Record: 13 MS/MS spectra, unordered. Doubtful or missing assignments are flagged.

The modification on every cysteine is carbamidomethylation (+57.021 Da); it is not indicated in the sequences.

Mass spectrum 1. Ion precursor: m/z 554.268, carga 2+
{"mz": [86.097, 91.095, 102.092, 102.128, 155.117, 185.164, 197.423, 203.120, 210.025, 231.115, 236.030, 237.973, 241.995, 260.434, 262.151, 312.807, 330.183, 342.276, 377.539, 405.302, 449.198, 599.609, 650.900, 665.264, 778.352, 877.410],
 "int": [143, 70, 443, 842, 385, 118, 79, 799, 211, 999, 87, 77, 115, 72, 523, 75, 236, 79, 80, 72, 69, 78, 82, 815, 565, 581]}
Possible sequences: unknown

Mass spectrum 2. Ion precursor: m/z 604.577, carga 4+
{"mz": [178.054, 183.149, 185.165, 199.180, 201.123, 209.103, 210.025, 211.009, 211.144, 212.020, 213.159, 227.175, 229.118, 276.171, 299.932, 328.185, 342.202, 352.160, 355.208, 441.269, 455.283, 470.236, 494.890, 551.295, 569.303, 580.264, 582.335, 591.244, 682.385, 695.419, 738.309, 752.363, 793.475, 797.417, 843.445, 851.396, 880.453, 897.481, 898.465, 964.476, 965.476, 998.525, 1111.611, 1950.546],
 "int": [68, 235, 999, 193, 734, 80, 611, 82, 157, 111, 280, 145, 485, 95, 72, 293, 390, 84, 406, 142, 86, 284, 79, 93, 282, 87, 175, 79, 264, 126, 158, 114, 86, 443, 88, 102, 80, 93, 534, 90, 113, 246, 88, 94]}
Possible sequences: no peptide assigned

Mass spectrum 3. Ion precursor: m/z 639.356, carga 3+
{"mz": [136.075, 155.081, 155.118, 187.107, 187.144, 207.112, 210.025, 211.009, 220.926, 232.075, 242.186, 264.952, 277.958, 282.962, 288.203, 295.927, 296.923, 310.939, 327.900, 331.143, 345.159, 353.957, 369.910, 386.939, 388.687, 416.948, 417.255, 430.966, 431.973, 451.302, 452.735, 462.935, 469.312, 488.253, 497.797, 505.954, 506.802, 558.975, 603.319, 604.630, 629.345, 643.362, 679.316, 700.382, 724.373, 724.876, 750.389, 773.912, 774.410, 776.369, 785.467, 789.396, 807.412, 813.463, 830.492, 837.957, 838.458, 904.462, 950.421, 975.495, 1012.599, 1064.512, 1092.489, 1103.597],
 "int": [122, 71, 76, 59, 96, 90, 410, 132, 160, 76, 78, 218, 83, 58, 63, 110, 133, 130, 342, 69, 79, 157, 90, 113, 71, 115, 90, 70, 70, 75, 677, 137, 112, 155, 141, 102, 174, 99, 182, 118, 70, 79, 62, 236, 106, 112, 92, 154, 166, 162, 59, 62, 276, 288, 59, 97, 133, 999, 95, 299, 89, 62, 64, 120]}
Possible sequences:
* AGIKVCAIKAPGFGENRK, high
Assignments:
internal-PG	155.081
internal-CA	232.075
internal-IK	242.186
internal-VCA	331.143
internal-CAI	345.159
y3	417.255
b5-H2O	451.302
y8 2+	452.735
b5	469.312
y9 2+	488.253
b10-H2O 2+	497.797
b10 2+	506.802
y15 3+	558.975
y5	603.319
b6	629.345
b7	700.382
y13 2+	724.373
y13 2+ isotope	724.876
y6	750.389
y14 2+	773.912
y14 2+ isotope	774.410
a8	785.467
y7-H2O	789.396
y7	807.412
b8	813.463
y15 2+	837.957
y15 2+ isotope	838.458
y8	904.462
y9	975.495
b10	1012.599
y10	1103.597

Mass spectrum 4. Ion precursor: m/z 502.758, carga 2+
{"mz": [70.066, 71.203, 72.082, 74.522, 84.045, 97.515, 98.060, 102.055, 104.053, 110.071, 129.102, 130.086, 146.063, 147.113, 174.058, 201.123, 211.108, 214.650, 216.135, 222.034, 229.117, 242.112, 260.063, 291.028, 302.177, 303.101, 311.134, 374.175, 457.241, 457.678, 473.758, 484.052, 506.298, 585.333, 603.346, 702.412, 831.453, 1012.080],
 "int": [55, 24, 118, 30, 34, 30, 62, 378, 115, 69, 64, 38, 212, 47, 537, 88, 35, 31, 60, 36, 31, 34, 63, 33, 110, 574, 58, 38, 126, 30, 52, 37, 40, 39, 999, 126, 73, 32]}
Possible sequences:
* (+42.01)-MEVPGSSKK, high
Assignments:
P immonium	70.066
V immonium	72.082
E-H2O immonium	84.045
E immonium	102.055
M immonium	104.053
y1-H2O	129.102
y1-NH3	130.086
a1	146.063
y1	147.113
b1	174.058
internal-EV-CO	201.123
internal-EV-H2O	211.108
y4-H2O 2+	216.135
internal-EV	229.117
internal-PGS	242.112
y6 2+	302.177
b2	303.101
a3	374.175
internal-PGSSK	457.241
y5	506.298
y6-H2O	585.333
y6	603.346
y7	702.412
y8	831.453

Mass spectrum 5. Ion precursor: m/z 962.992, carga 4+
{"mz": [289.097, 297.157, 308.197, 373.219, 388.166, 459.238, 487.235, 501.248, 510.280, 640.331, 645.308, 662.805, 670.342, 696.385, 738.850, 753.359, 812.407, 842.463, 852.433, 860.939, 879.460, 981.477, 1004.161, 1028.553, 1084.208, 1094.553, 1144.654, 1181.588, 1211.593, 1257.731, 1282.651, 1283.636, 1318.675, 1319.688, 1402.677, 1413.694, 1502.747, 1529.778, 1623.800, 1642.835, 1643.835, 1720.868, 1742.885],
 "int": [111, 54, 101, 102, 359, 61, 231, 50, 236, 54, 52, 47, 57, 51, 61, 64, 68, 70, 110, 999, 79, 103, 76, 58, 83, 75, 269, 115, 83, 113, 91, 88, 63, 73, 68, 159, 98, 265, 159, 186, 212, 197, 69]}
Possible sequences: not identified

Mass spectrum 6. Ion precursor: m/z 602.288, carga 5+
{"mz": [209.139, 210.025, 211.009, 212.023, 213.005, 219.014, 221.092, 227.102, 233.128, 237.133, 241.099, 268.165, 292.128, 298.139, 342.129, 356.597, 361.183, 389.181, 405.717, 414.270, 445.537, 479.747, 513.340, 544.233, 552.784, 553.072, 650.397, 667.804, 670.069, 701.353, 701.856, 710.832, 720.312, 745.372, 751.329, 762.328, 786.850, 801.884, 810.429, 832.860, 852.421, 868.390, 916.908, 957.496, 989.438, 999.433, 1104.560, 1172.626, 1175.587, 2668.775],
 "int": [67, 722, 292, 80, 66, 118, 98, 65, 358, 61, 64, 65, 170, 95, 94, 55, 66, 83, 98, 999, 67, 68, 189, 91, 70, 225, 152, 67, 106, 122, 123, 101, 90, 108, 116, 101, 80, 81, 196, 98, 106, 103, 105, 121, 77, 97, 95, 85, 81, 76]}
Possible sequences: no peptide assigned

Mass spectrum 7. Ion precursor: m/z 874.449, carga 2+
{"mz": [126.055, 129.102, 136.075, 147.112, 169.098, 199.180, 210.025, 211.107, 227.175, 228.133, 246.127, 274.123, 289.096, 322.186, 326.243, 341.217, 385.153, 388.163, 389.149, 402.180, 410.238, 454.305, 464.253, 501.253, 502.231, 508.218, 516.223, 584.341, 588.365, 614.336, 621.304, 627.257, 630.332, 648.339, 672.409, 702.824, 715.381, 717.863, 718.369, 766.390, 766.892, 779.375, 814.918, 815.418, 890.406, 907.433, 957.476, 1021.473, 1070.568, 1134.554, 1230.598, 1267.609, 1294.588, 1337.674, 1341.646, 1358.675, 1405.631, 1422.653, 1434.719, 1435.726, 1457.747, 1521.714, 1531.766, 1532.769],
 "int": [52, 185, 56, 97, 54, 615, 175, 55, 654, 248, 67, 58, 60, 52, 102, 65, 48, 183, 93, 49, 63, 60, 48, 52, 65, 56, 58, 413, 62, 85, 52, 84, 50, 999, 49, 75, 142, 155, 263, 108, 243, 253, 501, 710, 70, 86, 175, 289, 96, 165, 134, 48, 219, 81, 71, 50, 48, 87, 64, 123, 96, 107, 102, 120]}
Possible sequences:
* IIVQCLNQMPSGM(+15.99)IK, high
Assignments:
y1-H2O	129.102
y1	147.112
a2	199.180
b2	227.175
internal-VQ	228.133
internal-CL-CO	246.127
internal-CL	274.123
internal-QC	289.096
b3	326.243
internal-IVQ	341.217
internal-VQC	388.163
internal-PSGM(+15.99)	389.149
internal-QCL	402.180
b4	454.305
y4	464.253
internal-IVQC	501.253
y9-H2O 2+	502.231
internal-QCLN	516.223
y6-CH4SO	584.341
b5	614.336
y6-H2O	630.332
y6	648.339
y12-H2O 2+	702.824
y7-CH4SO	715.381
y7	779.375
y8-NH3	890.406
y8	907.433
y9-CH4SO	957.476
y9	1021.473
y10-CH4SO	1070.568
y10	1134.554
y11-CH4SO	1230.598
b11-NH3	1267.609
y11	1294.588
b12	1341.646
y12-NH3	1405.631
y12	1422.653
y13	1521.714

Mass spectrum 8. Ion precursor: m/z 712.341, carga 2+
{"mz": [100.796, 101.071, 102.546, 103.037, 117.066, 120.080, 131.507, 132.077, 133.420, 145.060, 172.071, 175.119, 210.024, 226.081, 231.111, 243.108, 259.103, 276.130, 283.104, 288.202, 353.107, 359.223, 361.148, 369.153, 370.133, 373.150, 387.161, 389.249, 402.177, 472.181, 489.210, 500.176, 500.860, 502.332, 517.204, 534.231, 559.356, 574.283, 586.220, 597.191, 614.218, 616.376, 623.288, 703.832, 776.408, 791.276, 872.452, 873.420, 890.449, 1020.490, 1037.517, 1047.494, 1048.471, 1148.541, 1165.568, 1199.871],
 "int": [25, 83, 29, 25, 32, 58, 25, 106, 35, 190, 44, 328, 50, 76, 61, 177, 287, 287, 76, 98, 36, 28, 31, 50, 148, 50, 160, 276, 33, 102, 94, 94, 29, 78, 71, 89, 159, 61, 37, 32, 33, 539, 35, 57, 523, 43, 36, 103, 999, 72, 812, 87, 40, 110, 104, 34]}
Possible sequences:
* SGNQFNCGGLTIR, high
Assignments:
Q immonium	101.071
a2	117.066
F immonium	120.080
b2	145.060
internal-GN	172.071
y1	175.119
a3	231.111
internal-NQ	243.108
b3	259.103
internal-QF	276.130
y2	288.202
b4-H2O	369.153
b4-NH3	370.133
b4	387.161
y3	389.249
y4	502.332
b5-NH3	517.204
b5	534.231
y5	559.356
y10-H2O 2+	574.283
y6	616.376
precursor-NH3 2+	703.832
y7	776.408
b7-NH3	791.276
y8-NH3	873.420
y8	890.449
y9-NH3	1020.490
y9	1037.517
y10-NH3	1148.541
y10	1165.568

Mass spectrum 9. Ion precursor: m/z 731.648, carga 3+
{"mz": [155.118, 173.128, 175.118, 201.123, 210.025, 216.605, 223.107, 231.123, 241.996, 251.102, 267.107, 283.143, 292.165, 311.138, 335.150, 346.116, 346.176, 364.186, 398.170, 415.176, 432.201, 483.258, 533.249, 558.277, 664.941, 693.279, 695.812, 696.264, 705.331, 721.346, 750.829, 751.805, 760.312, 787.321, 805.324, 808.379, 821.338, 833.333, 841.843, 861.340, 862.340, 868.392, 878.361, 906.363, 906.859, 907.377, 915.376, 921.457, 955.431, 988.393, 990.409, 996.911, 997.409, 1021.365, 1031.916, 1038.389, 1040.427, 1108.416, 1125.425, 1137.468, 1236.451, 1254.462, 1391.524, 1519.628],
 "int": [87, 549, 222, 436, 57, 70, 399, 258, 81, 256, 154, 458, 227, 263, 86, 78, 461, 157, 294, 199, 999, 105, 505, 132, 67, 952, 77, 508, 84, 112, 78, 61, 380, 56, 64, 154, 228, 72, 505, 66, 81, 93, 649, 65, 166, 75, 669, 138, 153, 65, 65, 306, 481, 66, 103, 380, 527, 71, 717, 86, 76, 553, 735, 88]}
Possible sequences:
* LSYFYKHESCGQCTPCR, high
Assignments:
a2	173.128
y1	175.118
b2	201.123
y3 2+	216.605
internal-SY-CO	223.107
internal-SY	251.102
internal-HE	267.107
internal-YF-CO	283.143
internal-YK	292.165
internal-YF	311.138
y2	335.150
internal-CGQ	346.116
b3-H2O	346.176
b3	364.186
internal-SYF	398.170
y3-NH3	415.176
y3	432.201
y4	533.249
y15 3+	664.941
y5	693.279
y11 2+	696.264
b12 2+	750.829
y12-NH3 2+	751.805
y12 2+	760.312
y6	821.338
y13-NH3 2+	833.333
y13 2+	841.843
y7-NH3	861.340
y7	878.361
y14-NH3 2+	906.859
y14 2+	915.376
b7-H2O	921.457
y15-NH3 2+	988.393
y15 2+	996.911
y15 2+ isotope	997.409
y8-NH3	1021.365
y16-NH3 2+	1031.916
y8	1038.389
y16 2+	1040.427
y9	1125.425
y10-H2O	1236.451
y10	1254.462
y11	1391.524
y12	1519.628

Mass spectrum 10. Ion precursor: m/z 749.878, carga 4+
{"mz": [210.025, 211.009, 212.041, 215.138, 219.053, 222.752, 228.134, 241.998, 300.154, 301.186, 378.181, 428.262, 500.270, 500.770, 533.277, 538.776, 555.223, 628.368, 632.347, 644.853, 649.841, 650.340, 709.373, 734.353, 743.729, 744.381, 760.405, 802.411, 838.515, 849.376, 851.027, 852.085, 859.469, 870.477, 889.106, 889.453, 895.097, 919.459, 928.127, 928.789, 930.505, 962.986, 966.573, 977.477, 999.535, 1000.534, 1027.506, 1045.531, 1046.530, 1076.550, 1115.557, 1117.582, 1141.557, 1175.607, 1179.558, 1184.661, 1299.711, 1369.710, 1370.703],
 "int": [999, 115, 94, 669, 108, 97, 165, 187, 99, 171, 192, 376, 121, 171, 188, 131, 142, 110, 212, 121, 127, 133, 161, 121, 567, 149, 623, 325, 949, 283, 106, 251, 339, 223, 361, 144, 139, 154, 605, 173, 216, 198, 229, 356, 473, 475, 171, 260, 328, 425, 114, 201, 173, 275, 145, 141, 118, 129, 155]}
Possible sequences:
* TLVESGKDIESAYWELVVKDIQDACK, high
Assignments:
b2	215.138
y3	378.181
y9 2+	538.776
y11 2+	644.853
y12 2+	709.373
y6	734.353
y13 2+	802.411
y7	849.376
y22 3+	852.085
y23 3+	895.097
y15 2+	919.459
y24 3+	928.127
y16 2+	962.986
y8	977.477
y17 2+	1027.506
y9	1076.550
y19 2+	1141.557
y10	1175.607

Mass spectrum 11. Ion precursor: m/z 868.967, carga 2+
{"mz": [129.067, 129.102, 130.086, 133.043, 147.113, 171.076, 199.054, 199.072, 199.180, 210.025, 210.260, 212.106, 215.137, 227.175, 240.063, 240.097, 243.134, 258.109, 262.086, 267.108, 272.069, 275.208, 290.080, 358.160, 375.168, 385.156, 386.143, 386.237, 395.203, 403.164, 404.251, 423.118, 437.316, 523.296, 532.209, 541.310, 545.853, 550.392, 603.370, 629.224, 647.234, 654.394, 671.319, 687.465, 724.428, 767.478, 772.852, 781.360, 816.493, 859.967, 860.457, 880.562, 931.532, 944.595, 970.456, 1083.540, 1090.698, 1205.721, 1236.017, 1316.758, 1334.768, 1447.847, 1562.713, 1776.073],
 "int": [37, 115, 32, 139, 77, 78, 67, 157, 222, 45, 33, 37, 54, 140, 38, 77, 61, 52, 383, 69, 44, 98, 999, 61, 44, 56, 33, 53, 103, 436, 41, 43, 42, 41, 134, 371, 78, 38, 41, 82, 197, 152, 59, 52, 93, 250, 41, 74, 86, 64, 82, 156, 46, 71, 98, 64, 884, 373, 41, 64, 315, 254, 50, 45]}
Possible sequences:
* CELEDPLILIHEKK, high
Assignments:
y1-H2O	129.102
y1-NH3	130.086
a1	133.043
y1	147.113
internal-LI-CO	199.180
internal-EL-CO	215.137
internal-LI	227.175
internal-EL	243.134
a2	262.086
internal-HE	267.108
b2-H2O	272.069
y2	275.208
b2	290.080
internal-LED	358.160
a3	375.168
b3-H2O	385.156
y3-H2O	386.237
internal-HEK	395.203
b3	403.164
y3	404.251
internal-PLIL	437.316
y4-H2O	523.296
b4	532.209
y4	541.310
y9 2+	545.853
internal-PLILI	550.392
y10 2+	603.370
b5-H2O	629.224
b5	647.234
y5	654.394
internal-PLILIH	687.465
y12 2+	724.428
y6	767.478
precursor-H2O 2+	859.967
precursor-NH3 2+	860.457
y7	880.562
b8	970.456
b9	1083.540
y9	1090.698
y10	1205.721
y11-H2O	1316.758
y11	1334.768
y12	1447.847

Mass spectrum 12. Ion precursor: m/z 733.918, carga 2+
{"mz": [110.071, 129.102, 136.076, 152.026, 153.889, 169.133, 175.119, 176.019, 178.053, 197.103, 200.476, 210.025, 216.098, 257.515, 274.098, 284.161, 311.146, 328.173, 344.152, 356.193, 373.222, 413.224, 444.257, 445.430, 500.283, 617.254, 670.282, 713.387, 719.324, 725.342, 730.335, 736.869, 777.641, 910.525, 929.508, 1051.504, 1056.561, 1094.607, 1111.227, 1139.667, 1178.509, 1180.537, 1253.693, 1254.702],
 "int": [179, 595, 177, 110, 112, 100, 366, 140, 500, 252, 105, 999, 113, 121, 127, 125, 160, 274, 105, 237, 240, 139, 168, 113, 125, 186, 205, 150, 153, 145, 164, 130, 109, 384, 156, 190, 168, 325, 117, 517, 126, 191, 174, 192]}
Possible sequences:
* GRNPLCLVLAPTR, high
Assignments:
y1	175.119
b2-NH3	197.103
b3-NH3	311.146
b3	328.173
y3-NH3	356.193
y3	373.222
y4	444.257
b8	910.525
y8	929.508
b10	1094.607
y10	1139.667
y11	1253.693
y11 isotope	1254.702

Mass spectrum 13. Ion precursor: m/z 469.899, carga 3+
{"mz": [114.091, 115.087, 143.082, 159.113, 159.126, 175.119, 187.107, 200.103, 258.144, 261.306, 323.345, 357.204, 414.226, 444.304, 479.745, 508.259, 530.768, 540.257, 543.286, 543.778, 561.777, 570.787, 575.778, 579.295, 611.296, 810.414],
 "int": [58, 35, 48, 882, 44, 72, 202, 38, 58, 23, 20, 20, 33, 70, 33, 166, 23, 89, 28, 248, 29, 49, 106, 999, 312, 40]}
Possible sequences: unassigned

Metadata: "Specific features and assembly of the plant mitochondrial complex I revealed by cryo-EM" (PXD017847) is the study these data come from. Sample species: Brassica oleracea var. botrytis. Recorded on Q Exactive.